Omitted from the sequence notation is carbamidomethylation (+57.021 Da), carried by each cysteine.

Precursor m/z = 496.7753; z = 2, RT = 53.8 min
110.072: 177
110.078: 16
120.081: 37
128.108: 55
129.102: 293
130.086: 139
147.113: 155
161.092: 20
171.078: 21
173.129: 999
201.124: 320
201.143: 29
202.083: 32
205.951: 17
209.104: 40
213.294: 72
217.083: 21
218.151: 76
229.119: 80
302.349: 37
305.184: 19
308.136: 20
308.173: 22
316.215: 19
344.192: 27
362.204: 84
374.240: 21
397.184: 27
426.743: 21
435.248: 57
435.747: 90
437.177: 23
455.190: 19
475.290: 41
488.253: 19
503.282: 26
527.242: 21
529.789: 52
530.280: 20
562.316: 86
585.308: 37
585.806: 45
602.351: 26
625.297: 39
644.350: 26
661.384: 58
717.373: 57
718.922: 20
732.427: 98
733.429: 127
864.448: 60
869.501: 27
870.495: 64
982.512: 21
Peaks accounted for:
| m/z | ion |
|---|---|
| 147.113 | y1 |
| 374.240 | y3 |
| 503.282 | y4 |
| 602.351 | y5 |
| 717.373 | y6 |
| 864.448 | y7 |
| 129.102 | y1-H2O |
| 130.086 | y1-NH3 |
| 120.081 | imm F |
Putative IDs:
1. KFDVENLK [strong]
Modifications: none; Molecular formula: C45H73N11O14; Calculated mass: 991.5338 Da; Share of listed intensity explained: 20%; Cleavages seen: 6 of 7; Protein: Mitochondrial aspartate-glutamate transporter AGC1 (AGC1, Q12482); Organism: Saccharomyces cerevisiae

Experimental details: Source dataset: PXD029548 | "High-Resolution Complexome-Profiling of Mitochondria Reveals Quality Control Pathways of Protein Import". Species sampled: Saccharomyces cerevisiae. The sample: material: isolated mitochondria; extract: digitonin-solubilised protein complexes, blue native gel slice; fraction: gel slice 113. Protein cleavage by trypsin. Data were collected on Orbitrap Exploris 480.